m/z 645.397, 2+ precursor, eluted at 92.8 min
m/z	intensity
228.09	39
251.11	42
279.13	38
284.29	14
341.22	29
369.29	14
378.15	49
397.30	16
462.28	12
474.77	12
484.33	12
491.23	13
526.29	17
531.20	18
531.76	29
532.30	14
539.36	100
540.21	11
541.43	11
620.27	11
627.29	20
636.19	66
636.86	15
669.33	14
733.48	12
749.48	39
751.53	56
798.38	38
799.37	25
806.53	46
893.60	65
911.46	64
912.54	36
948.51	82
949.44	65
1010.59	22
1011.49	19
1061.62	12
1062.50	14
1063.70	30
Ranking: {"LIGLSGPIPGPIR": "99%"}
Mods: none
Formula: C60H104N16O15
Monoisotopic mass: 1288.7867 Da
Measured neutral mass: 1288.779 Da
What each peak is: 539.36 (y5); 636.19 (precursor-H2O 2+); 893.60 (y9); 751.53 (b8); 806.53 (y8); 749.48 (y7); 1063.70 (y11); 397.30 (b4); 369.29 (a4); 284.29 (b3); 733.48 (b8-H2O); 484.33 (b5); 541.43 (b6); 540.21 (y5 13C)

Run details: The specimen is from Prymnesium parvum. Experimental condition: strain: 12B1; material: lyophilized cell pellet; extract: tryptic peptides (urea/SDS lysate). The protein sample was treated with trypsin for digestion. Which instrument and fragmentation? Orbitrap Fusion and CID. The fragment scans are low resolution (about ±0.5 m/z).